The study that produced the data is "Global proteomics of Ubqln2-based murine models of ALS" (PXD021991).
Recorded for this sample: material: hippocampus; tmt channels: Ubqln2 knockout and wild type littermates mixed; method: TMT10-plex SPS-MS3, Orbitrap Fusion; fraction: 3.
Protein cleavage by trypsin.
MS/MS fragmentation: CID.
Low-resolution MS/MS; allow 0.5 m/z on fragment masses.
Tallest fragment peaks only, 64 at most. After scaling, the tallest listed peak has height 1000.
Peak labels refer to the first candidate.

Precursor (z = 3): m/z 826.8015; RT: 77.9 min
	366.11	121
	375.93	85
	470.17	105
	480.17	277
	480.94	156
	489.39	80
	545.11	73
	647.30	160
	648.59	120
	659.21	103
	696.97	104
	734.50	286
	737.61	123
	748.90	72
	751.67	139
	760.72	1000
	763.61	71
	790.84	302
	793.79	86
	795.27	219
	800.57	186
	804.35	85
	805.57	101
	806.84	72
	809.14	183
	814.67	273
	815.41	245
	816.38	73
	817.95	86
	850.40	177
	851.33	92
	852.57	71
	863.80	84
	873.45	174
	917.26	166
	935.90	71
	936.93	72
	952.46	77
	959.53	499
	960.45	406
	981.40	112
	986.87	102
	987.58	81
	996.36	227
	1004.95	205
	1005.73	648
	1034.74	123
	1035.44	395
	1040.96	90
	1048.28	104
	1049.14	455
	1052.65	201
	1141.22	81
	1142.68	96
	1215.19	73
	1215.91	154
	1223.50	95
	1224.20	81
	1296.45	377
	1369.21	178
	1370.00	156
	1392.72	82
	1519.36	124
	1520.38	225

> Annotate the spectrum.
489.39 [y2+], 647.30 [y4+], 734.50 [y5+], 959.53 [y7+], 659.21 [y10++], 814.67 [y13++], 1004.95 [y16++], 470.17 [b5+], 760.72 [b14++], 809.14 [b15++], 873.45 [b16++], 805.57 [y13-H2O++], 935.90 [b18-H2O++]

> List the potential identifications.
TPALSPQRPLTTQQPQSGTLK(+229.16) - 0.99

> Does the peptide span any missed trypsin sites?
No.

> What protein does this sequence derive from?
Synapsin-2 (SYN2, Q92777, Homo sapiens), residues 421 to 441 (other genes whose proteins hold it: 1).

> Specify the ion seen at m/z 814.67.
m/z 814.67 is y13++: the last 13 residues (PLTTQQPQSGTLK), charge 2+.